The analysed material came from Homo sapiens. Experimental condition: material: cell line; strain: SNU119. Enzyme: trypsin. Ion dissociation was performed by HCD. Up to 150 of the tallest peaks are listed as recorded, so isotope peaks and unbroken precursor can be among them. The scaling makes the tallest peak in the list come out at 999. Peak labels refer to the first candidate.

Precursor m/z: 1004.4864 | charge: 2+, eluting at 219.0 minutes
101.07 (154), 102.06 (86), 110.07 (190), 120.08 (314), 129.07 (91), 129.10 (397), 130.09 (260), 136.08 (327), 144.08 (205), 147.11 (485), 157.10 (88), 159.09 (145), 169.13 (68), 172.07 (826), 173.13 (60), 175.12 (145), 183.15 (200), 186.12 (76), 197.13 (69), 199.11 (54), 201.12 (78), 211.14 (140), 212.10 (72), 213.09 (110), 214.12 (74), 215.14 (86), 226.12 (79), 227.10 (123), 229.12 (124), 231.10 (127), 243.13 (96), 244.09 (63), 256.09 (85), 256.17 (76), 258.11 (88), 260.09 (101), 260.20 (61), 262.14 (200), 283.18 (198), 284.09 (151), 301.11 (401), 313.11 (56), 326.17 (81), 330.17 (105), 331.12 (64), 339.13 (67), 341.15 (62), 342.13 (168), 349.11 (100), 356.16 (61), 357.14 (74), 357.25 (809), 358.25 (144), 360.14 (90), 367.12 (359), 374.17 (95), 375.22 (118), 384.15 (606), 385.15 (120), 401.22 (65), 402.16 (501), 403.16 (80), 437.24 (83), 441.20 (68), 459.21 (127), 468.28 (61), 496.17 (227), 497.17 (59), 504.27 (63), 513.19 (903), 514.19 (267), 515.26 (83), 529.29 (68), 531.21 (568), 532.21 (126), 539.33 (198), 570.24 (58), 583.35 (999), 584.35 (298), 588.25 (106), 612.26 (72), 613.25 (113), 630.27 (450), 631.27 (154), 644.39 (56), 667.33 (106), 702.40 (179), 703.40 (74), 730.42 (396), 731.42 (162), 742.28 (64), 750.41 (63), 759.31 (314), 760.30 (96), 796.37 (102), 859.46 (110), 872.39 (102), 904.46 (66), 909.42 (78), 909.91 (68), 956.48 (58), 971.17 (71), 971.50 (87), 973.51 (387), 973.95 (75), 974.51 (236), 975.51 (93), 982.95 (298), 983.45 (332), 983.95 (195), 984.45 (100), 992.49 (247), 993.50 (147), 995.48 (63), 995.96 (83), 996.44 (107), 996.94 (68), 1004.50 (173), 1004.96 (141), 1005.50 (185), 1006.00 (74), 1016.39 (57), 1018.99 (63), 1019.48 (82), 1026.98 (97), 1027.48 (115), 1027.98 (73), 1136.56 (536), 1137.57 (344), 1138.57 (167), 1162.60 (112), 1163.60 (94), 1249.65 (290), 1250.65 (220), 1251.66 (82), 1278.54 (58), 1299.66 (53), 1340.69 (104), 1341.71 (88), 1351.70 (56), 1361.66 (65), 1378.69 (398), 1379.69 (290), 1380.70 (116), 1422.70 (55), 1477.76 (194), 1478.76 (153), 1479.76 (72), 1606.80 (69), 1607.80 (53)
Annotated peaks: 147.11 [y1] | 260.20 [y2] | 357.25 [y3] | 583.35 [y5] | 730.42 [y6] | 859.46 [y7] | 1136.56 [y9] | 1249.65 [y10] | 1378.69 [y11] | 1477.76 [y12] | 1606.80 [y13] | 172.07 [b1] | 301.11 [b2] | 402.16 [b3] | 531.21 [b4] | 630.27 [b5] | 759.31 [b6] | 872.39 [b7] | 1278.54 [b10] | 129.10 [y1-H2O] | 130.09 [y1-NH3] | 468.28 [y4-H2O] | 1361.66 [y11-NH3] | 284.09 [b2-NH3] | 384.15 [b3-H2O] | 513.19 [b4-H2O] | 612.26 [b5-H2O] | 613.25 [b5-NH3] | 742.28 [b6-NH3] | 144.08 [a1] | 374.17 [a3] | 995.48 [precursor-H2O^2] | 995.96 [precursor-NH3^2] | 183.15 [internal PI-CO] | 199.11 [internal PE-CO] | 201.12 [internal EV-CO] | 211.14 [internal PI] | 213.09 [internal ET-H2O] | 215.14 [internal EL-CO] | 227.10 [internal PE] | 229.12 [internal EV] | 231.10 [internal ET] | 243.13 [internal EL] | 244.09 [internal NE] | 330.17 [internal TEV] | 342.13 [internal ETE-H2O] | 360.14 [internal ETE] | 459.21 [internal ETEV] | 101.07 [Imm-Q] | 102.06 [Imm-E] | 120.08 [Imm-F] | 136.08 [Imm-Y] | 358.25 [y3 iso1] | 403.16 [b3 iso1] | 532.21 [b4 iso1] | 584.35 [y5 iso1] | 631.27 [b5 iso1] | 731.42 [y6 iso1] | 1137.57 [y9 iso1] | 1138.57 [y9 iso2] | 1250.65 [y10 iso1] | 1251.66 [y10 iso2] | 1379.69 [y11 iso1] | 1380.70 [y11 iso2] | 1478.76 [y12 iso1] | 1479.76 [y12 iso2] | 1607.80 [y13 iso1]
Interpretation: [Carbamyl]-QETEVELYNEFPEPIK (prob. 0.99)
Molecular formula: C90H134N20O32; Calculated mass: 2006.9473 Da; Mass error: +5.4 ppm; Share of listed intensity explained: 63%; Cleavages seen: 13 of 15; Precursor neutral mass: 2006.958 Da; Order not fixed by the main ion series: Y8-N9, P12-E13